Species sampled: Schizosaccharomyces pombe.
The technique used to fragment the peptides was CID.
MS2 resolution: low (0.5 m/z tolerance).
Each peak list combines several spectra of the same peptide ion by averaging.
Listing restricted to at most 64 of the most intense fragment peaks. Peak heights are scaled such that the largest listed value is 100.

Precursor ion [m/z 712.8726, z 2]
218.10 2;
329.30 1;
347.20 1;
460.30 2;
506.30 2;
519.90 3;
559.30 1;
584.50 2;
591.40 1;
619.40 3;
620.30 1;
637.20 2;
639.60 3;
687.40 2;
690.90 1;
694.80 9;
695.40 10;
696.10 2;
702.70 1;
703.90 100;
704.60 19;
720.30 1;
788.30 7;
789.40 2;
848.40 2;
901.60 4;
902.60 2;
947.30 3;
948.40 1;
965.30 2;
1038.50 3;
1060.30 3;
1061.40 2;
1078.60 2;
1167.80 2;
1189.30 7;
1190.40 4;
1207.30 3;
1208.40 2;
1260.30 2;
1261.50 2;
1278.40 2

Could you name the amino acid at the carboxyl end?
The residue is lysine (K).

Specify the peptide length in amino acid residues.
Its length is 12 residues.

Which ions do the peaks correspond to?
218.10,y2 +AK
347.20,y3 +E
460.30,y4 +L
559.30,y5 +V
687.40,y6 +Q
788.30,y7 +T
901.60,y8 +L
1038.50,y9 +H
519.90,y9^2+
584.50,y10^2+ +E
506.30,b4-H2O
619.40,b5-H2O
947.30,b8-H2O
703.90,prec-H2O^2+
789.40,y7 isotope
902.60,y8 isotope

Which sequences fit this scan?
EQEHLTQVLEAK - firm

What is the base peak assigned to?
m/z 703.90 corresponds to prec-H2O^2+, i.e. the whole peptide after loss of water.

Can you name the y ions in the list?
y2, y3, y4, y5, y6, y7, y8, y9 and y10.

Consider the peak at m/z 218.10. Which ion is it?
m/z 218.10 represents y2, namely the last 2 residues (AK), charge 1+.